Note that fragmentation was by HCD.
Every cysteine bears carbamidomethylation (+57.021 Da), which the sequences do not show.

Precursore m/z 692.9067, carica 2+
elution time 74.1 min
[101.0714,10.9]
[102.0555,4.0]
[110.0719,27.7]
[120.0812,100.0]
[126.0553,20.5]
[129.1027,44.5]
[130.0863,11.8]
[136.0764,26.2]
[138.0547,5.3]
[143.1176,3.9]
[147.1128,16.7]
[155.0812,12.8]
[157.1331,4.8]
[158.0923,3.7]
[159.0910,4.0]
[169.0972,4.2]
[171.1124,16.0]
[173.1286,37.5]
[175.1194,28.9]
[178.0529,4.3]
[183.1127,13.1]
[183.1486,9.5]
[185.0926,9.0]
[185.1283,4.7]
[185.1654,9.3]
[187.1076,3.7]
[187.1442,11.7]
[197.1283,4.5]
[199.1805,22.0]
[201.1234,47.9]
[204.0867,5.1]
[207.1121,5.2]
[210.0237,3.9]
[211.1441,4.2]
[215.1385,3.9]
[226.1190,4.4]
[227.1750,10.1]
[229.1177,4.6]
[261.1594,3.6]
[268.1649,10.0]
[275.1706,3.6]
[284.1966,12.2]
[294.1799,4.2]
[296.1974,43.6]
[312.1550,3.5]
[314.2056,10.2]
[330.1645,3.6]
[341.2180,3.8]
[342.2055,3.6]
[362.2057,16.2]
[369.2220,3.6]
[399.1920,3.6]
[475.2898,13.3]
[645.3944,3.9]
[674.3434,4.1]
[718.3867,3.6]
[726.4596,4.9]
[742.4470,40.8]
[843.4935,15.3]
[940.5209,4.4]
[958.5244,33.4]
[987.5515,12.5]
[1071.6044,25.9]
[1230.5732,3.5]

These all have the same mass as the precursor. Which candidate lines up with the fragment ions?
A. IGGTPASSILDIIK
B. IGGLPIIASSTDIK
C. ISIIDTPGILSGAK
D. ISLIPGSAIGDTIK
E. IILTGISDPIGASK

Pick C, ISIIDTPGILSGAK.

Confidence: 99%
Peak annotations: y1 147.1128, y3 275.1706, y4 362.2057, y5 475.2898, y7 645.3944, y8 742.4470, y9 843.4935, y10 958.5244, y11 1071.6044, b2 201.1234, b3 314.2056, y1-H2O 129.1027, y1-NH3 130.0863, y10-H2O 940.5209, b2-H2O 183.1127, b3-H2O 296.1974, a2 173.1286, internal PGI 268.1649, internal GIL 284.1966, internal IDT-H2O 312.1550, internal IDT 330.1645